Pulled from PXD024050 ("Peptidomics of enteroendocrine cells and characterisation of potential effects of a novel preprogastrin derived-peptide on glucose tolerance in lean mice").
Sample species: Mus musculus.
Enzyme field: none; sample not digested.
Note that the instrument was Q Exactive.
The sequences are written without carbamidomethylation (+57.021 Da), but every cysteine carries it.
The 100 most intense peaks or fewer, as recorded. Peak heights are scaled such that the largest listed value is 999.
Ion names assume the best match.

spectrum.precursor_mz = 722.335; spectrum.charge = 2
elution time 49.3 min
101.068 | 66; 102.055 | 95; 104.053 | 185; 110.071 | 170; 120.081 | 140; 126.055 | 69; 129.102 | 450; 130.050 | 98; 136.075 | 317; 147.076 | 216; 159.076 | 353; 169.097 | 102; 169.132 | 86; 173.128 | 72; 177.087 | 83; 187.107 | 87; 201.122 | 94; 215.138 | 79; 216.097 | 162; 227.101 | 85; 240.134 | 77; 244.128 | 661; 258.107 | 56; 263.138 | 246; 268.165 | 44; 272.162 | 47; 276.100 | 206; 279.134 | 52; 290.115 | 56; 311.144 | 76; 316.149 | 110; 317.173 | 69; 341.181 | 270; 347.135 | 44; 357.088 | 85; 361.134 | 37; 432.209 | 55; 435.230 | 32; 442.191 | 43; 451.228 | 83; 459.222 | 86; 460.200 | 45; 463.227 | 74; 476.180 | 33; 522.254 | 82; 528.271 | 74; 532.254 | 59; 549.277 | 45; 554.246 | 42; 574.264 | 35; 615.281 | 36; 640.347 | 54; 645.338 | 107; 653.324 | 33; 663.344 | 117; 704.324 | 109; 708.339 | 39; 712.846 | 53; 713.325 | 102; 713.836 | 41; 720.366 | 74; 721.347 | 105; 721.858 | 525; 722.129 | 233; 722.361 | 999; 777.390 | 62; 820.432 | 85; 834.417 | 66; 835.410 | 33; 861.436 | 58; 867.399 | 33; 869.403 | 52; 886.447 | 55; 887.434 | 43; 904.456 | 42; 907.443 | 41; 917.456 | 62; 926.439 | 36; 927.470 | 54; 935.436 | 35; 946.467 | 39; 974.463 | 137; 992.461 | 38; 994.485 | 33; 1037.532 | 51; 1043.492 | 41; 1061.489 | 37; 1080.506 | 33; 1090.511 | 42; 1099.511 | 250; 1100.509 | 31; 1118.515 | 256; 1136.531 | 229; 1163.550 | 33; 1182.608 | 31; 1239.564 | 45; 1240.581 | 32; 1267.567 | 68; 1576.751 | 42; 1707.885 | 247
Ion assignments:
* 177.09 = y2 +GT
* 463.23 = b4
* 663.34 = b6 +SL
* 720.37 = b7 +G
* 777.39 = b8 +G
* 834.42 = b9 +G
* 1136.53 = b13
* 1267.57 = b14 +M
* 102.06 = y1-H2O
* 159.08 = y2-H2O
* 290.12 = y3-H2O
* 347.14 = y4-H2O
* 532.25 = b5-H2O
* 645.34 = b6-H2O
* 917.46 = b10-H2O
* 459.22 = b10-H2O(2+)
* 974.46 = b11-H2O
* 1061.49 = b12-H2O
* 1118.52 = b13-H2O
* 713.33 = precursor-H2O(2+)
* 216.10 = internal GGT
* 276.10 = internal SGM
* 104.05 = imm M
* 110.07 = imm H
Match: [Gln->pyro-Glu]-QLTHSLGGGTGSGMGT (fairly high)
Modifications: cyclisation to pyroglutamate on the N-terminus | Elemental formula: C58H94N18O23S | Cleavages seen: 7 of 15 | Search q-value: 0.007 | Measured neutral mass: 1442.655 Da | Order not fixed by the main ion series: Q1-H4, S5-L6, T10-G13, G15-T16